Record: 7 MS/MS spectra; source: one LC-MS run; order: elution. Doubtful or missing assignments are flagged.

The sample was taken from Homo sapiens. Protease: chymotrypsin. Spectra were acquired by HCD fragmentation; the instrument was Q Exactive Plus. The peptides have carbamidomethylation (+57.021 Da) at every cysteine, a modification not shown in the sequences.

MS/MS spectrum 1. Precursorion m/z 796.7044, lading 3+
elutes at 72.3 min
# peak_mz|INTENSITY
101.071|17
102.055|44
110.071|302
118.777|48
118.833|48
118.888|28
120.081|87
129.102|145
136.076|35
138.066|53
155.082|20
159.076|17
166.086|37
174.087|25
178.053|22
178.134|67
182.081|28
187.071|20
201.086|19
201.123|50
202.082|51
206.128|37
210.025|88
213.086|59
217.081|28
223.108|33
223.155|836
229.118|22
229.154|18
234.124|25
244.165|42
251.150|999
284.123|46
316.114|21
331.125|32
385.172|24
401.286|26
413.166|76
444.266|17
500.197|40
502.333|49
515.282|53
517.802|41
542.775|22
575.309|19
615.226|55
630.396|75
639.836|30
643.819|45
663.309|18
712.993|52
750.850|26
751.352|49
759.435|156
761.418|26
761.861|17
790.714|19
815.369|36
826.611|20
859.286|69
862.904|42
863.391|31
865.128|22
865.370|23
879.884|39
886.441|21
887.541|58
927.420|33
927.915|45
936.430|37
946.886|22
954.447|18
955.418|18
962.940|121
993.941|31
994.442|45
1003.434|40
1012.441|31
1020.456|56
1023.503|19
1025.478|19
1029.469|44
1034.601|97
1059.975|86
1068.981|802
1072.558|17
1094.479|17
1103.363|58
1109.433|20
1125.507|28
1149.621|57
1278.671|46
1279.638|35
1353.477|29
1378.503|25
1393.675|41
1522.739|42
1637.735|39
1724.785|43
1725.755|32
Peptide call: HLPDAESDEDEDFKEQTRLL picked at isotope +1
Confidence in the match: 99%
Molecular formula: C101H155N27O40; Protein: Septin-2 (SEPTIN2, Q15019); Position in protein: 212-231; Measured neutral mass: 2387.091 Da (M+1 peak)
Assignments: 251.150 [b2]; 223.155 [a2]; 1068.981 [y18++]; 110.071 [imm(H)]; 759.435 [y6]; 962.940 [y16++]; 1034.601 [y8]; 120.081 [imm(F)]; 1059.975 [y18-H2O++]; 413.166 [PDAE internal]; 630.396 [y5]; 213.086 [PD internal]; 887.541 [y7]; 1149.621 [y9]; 1020.456 [y17++]; 615.226 [PDAESD internal]; 712.993 [y18+++]; 502.333 [y4]; 1278.671 [y10]; 284.123 [PDA internal]; 927.915 [y15++ M+1]; 102.055 [imm(E)]; 1724.785 [y14]; 862.904 [y14++]; 1522.739 [y12]; 517.802 [y8++]; 1393.675 [y11]; 500.197 [PDAES internal]; 1637.735 [y13]; 927.420 [y15++]; 639.836 [y10++]; 217.081 [ES internal]; 1125.507 [y19++]; 401.286 [y3]; 865.370 [b8]; 316.114 [DAE internal]; 187.071 [DA internal]; 1109.433 [b10]; 201.086 [AE internal]; 575.309 [y9++]; 663.309 [b6]; 761.861 [y12++]; 101.071 [imm(Q)]; 444.266 [y7++]; 159.076 [DA-CO internal]

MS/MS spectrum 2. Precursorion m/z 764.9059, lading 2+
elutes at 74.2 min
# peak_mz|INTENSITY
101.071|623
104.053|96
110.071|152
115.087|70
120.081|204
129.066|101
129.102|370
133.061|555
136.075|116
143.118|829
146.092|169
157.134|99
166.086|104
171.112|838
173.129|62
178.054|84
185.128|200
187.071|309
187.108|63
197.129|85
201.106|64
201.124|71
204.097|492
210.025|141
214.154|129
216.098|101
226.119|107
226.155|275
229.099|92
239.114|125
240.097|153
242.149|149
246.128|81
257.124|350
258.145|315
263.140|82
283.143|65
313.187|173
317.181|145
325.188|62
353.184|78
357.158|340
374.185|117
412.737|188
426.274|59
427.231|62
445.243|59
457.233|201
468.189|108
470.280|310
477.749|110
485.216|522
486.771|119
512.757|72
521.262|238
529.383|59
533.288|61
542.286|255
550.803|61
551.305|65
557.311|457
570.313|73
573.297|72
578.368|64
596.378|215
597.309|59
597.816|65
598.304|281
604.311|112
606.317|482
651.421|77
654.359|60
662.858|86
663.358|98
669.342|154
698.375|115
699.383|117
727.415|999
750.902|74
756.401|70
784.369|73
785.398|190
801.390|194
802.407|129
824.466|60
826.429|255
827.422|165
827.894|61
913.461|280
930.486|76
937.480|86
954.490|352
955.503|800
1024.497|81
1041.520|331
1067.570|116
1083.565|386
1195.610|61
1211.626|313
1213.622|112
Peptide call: AVSPKLMPMQQIAN picked at isotope +1
Confidence in the match: 99%
Molecular formula: C66H114N18O19S2; Protein: Succinyl-CoA:3-ketoacid coenzyme A transferase 1, mitochondrial (OXCT1, P55809); Position in protein: 507-520; Measured neutral mass: 1527.797 Da (M+1 peak)
Assignments: 727.415 [b7]; 171.112 [b2]; 143.118 [a2]; 955.503 [b9]; 101.071 [imm(Q)]; 133.061 [y1]; 485.216 [PMQQ internal]; 204.097 [y2]; 606.317 [b11++]; 1083.565 [b10]; 257.124 [QQ internal]; 357.158 [PMQ internal]; 258.145 [b3]; 1211.626 [b11]; 470.280 [PKLM internal]; 187.071 [y2-NH3]; 598.304 [PMQQI internal]; 226.155 [PK internal]; 542.286 [b10++]; 596.378 [b6]; 185.128 [IA internal]; 801.390 [y7]; 412.737 [b8++]; 313.187 [SPK internal]; 669.342 [PMQQIA internal]; 242.149 [QI internal]; 317.181 [y3]; 214.154 [QI-CO internal]; 698.375 [b13++]; 157.134 [IA-CO internal]; 663.358 [b12++ M+1]; 104.053 [imm(M)]; 229.099 [MP internal]; 662.858 [b12++]; 784.369 [y7-NH3]; 573.297 [y5]; 597.816 [b11-H2O++ M+1]; 578.368 [b6-H2O]; 201.106 [MP-CO internal]; 187.108 [VS internal]; 427.231 [y4-H2O]; 824.466 [b8]; 597.309 [b11-H2O++]; 445.243 [y4]; 426.274 [SPKL internal]

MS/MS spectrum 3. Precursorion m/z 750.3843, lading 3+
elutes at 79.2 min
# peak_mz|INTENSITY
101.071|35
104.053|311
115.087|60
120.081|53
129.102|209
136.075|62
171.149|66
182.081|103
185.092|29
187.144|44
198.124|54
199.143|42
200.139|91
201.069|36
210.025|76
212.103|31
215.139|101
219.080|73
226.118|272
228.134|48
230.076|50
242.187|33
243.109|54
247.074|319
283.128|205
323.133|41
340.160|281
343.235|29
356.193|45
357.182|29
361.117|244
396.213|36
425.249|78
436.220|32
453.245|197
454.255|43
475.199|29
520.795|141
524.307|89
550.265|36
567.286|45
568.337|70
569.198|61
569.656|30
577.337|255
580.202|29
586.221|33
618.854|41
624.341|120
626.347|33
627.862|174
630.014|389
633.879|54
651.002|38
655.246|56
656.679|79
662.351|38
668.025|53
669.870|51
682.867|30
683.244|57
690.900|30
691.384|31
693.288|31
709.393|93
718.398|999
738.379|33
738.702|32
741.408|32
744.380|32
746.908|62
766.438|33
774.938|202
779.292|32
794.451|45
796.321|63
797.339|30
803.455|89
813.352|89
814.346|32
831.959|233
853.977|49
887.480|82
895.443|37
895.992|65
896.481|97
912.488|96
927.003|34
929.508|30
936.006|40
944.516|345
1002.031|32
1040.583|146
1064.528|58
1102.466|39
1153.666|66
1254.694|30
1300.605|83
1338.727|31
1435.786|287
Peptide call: MDNPQNLPSGSSRVGAIKLTY picked at isotope +1
Confidence in the match: 99%
Molecular formula: C96H158N28O32S; Protein: Pleckstrin homology domain-containing family A member 1 (PLEKHA1, Q9HB21); Position in protein: 43-63; Measured neutral mass: 2248.131 Da (M+1 peak)
Assignments: 718.398 [y14++]; 630.014 [y18+++]; 944.516 [y18++]; 247.074 [b2]; 104.053 [imm(M)]; 1435.786 [y14]; 340.160 [NPQ internal]; 226.118 [PQ internal]; 361.117 [b3]; 831.959 [y16++]; 283.128 [y2]; 774.938 [y15++]; 453.245 [PQNL internal]; 182.081 [y1]; 215.139 [LT internal]; 709.393 [y14-H2O++]; 200.139 [NL-CO internal]; 813.352 [b7]; 524.307 [y4]; 887.480 [y17-NH3++]; 219.080 [a2]; 895.992 [y17++]; 796.321 [b7-NH3]; 136.075 [imm(Y)]; 569.198 [b5-NH3]; 683.244 [b6-NH3]; 243.109 [QN internal]; 198.124 [PQ-CO internal]; 668.025 [y19+++]; 669.870 [y13++]; 230.076 [DN internal]; 228.134 [NL internal]; 356.193 [QNL internal]; 187.144 [LT-CO internal]; 936.006 [y18-NH3++]; 396.213 [y3]; 101.071 [imm(Q)]; 242.187 [IK internal]; 744.380 [precursor-NH3+++]; 212.103 [NP internal]; 1338.727 [y13]; 343.235 [KLT internal]; 185.092 [PS internal]

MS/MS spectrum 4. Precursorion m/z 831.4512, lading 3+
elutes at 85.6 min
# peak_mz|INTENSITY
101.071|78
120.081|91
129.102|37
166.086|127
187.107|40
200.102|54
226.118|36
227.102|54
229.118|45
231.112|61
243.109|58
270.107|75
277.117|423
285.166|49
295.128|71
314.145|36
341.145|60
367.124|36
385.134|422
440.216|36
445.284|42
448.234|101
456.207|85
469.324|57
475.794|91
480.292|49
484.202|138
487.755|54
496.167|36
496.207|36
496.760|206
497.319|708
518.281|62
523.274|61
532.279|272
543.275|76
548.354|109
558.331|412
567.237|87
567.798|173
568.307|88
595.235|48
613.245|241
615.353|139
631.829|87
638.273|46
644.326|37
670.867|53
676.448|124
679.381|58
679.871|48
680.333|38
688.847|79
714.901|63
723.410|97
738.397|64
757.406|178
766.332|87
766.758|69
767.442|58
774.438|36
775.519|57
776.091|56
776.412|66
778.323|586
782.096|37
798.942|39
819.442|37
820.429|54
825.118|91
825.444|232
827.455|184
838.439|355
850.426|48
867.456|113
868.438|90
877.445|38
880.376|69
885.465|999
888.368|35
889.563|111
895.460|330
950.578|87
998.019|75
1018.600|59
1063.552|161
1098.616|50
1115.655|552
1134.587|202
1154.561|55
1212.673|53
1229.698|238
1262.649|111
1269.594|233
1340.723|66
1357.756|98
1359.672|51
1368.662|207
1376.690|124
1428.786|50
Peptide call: QRVIPEDGPAAQNPENVKRLLF picked at isotope +1
Confidence in the match: 99%
Molecular formula: C110H179N33O33; Protein: 2-oxoglutarate dehydrogenase complex component E1 (OGDH, Q02218); Position in protein: 882-903; Measured neutral mass: 2491.332 Da (M+1 peak)
Assignments: 497.319 [b4]; 1115.655 [y9]; 558.331 [y9++]; 838.439 [b7]; 895.460 [b8]; 532.279 [b10++]; 1229.698 [y10]; 825.444 [precursor-NH3+++]; 496.760 [b9++]; 1134.587 [b11]; 827.455 [y15++]; 567.798 [b11++]; 1063.552 [b10]; 615.353 [y10++]; 166.086 [y1]; 1376.690 [b13]; 676.448 [y5]; 889.563 [y7]; 1262.649 [b12]; 548.354 [y4]; 448.234 [b8++]; 1357.756 [y11]; 723.410 [b6]; 825.118 [precursor-H2O+++]; 120.081 [imm(F)]; 568.307 [PENVK internal]; 631.829 [b12++]; 567.237 [PEDGPA internal]; 688.847 [b13++]; 101.071 [a1]; 270.107 [DGP internal]; 998.019 [y18++]; 1340.723 [y11-NH3]; 714.901 [y12++]; 523.274 [b10-H2O++]; 341.145 [NPE internal]; 1018.600 [y8]; 243.109 [QN internal]; 679.381 [y11++]; 775.519 [y6]; 469.324 [a4]; 200.102 [AQ internal]; 227.102 [PE internal]; 820.429 [b7-H2O]; 487.755 [b9-H2O++]; 670.867 [y11-NH3++]; 1212.673 [y10-NH3]; 1359.672 [b13-NH3]; 1428.786 [y12]; 480.292 [b4-NH3]; 285.166 [b2]; 445.284 [y7++]; 798.942 [y14++]; 680.333 [b13-NH3++]; 877.445 [b8-H2O]; 226.118 [GPA internal]; 440.216 [PENV internal]; 314.145 [AQN internal]

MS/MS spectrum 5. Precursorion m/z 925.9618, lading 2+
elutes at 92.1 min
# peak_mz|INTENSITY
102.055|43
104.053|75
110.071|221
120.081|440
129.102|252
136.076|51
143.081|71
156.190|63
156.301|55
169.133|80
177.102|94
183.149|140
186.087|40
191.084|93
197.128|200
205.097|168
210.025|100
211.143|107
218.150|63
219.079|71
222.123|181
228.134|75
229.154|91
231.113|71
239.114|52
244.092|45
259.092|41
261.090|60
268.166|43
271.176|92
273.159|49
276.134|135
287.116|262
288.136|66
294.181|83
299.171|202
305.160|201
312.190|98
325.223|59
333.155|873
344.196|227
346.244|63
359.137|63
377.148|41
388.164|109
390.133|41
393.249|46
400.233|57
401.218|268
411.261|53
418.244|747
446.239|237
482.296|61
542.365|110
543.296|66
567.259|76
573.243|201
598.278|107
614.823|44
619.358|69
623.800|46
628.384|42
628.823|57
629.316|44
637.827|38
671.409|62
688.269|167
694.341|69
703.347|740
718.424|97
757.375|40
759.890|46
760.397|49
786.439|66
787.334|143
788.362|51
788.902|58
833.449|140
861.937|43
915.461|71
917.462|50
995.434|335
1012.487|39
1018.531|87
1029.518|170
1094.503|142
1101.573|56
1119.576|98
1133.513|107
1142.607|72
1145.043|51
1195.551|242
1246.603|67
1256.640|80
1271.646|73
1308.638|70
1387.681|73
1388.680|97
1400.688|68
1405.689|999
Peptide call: GAFGLPITVAHVDGQTHM
Confidence in the match: 99%
Molecular formula: C82H127N23O24S; Protein: Glutathione S-transferase kappa 1 (GSTK1, Q9Y2Q3); Position in protein: 179-196; Measured neutral mass: 1849.909 Da
Assignments: 1405.689 [y13]; 333.155 [b4]; 418.244 [a5]; 703.347 [y13++]; 120.081 [imm(F)]; 995.434 [y9]; 287.116 [y2]; 1195.551 [y11]; 446.239 [b5]; 110.071 [imm(H)]; 305.160 [a4]; 573.243 [y5]; 205.097 [FG internal]; 688.269 [y6]; 787.334 [y7]; 1094.503 [y10]; 183.149 [LP-CO internal]; 276.134 [b3]; 388.164 [y3]; 211.143 [LP internal]; 598.278 [y11++]; 312.190 [PIT internal]; 1388.680 [y13-H2O M+1]; 177.102 [FG-CO internal]; 294.181 [PIT-H2O internal]; 104.053 [imm(M)]; 1387.681 [y13-H2O]; 1308.638 [y12]; 619.358 [PITVAH internal]; 694.341 [y13-H2O++]; 543.296 [b6]; 482.296 [PITVA internal]; 411.261 [PITV internal]; 239.114 [TH internal]; 760.397 [y14++ M+1]; 759.890 [y14++]; 268.166 [GLP internal]; 861.937 [y16++]; 186.087 [GQ internal]

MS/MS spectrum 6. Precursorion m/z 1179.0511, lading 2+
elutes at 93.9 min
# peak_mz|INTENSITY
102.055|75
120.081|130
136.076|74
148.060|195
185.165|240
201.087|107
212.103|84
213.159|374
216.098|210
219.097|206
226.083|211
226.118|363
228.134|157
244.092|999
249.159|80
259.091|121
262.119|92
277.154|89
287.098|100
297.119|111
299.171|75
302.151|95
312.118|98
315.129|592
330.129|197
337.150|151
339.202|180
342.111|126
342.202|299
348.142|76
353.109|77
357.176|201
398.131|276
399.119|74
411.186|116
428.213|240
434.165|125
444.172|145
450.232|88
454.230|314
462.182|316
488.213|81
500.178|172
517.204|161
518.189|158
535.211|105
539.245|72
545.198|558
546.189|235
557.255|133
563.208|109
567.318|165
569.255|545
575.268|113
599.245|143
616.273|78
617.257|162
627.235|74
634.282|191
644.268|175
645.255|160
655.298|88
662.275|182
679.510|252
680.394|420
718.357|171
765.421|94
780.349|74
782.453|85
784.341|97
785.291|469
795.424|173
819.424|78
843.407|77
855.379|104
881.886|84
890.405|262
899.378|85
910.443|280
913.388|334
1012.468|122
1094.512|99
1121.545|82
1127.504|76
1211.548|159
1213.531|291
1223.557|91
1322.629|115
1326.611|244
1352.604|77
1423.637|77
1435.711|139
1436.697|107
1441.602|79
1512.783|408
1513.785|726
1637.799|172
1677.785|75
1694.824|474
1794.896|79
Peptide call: ENGN[Deamidated]FVGPTIISNVKPNMTCY picked at isotope +1
Confidence in the match: 80%
Other contenders: EN[Deamidated]GNFVGPTIISNVKPNMTCY picked at isotope +1 - 10%
Protein: Methylmalonate-semialdehyde/malonate-semialdehyde dehydrogenase [acylating], mitochondrial (ALDH6A1, Q02252); Position in protein: 394-414; Measured neutral mass: 2356.088 Da (M+1 peak)
Assignments (first sequence): 244.092 [b2]; 545.198 [b5-H2O]; 1694.824 [y15]; 785.291 [y6]; 913.388 [y7]; 1213.531 [y10]; 398.131 [b4-H2O]; 1326.611 [y11]; 226.083 [b2-H2O]; 216.098 [a2]; 634.282 [a6]; 662.275 [b6]; 644.268 [b6-H2O]; 1637.799 [y14]; 645.255 [b6-NH3]; 120.081 [imm(F)]; 342.111 [y2]; 434.165 [NGN[Deamidated]F internal]; 563.208 [b5]; 535.211 [a5]; 287.098 [NGN[Deamidated] internal]; 655.298 [y11-NH3++]; 1677.785 [y15-NH3]; 102.055 [a1]; 136.076 [imm(Y)]

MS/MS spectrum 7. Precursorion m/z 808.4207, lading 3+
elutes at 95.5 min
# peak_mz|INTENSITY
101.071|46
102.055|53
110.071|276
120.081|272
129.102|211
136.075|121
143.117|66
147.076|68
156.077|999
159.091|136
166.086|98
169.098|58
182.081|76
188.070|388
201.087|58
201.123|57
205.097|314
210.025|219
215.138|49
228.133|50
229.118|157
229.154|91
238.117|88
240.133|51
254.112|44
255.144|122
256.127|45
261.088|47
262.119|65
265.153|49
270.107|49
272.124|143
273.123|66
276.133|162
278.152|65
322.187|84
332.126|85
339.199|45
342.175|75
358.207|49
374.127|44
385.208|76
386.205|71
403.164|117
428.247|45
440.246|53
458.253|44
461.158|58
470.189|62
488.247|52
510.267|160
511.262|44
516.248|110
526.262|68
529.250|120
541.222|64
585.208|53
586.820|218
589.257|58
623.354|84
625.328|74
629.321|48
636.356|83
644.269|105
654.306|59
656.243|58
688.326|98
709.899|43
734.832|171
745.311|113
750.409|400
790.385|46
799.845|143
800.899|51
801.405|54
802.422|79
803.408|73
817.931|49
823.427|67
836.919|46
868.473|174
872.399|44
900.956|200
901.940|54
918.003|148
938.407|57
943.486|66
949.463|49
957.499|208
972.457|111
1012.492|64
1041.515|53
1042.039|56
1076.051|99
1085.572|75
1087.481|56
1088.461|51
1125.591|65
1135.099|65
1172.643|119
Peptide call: SGDNSKVTSEVNRLLAELPASVH
Confidence in the match: 99%
Molecular formula: C102H171N31O37; Protein: Flotillin-2 (FLOT2, Q14254); Position in protein: 385-407; Measured neutral mass: 2422.240 Da
Assignments: 156.077 [y1]; 110.071 [imm(H)]; 957.499 [b18++]; 900.956 [b17++]; 868.473 [y16++]; 510.267 [y5]; 918.003 [y17++]; 255.144 [y2]; 1076.051 [b21-H2O++]; 688.326 [b7]; 238.117 [PAS-H2O internal]; 623.354 [y6]; 802.422 [precursor-H2O+++]; 342.175 [y3]; 823.427 [y8]; 1125.591 [b22-H2O++]; 461.158 [b5]; 589.257 [b6]; 1087.481 [b11-NH3]; 102.055 [imm(E)]; 817.931 [y15++]; 256.127 [PAS internal]; 374.127 [b4]; 709.899 [y13++]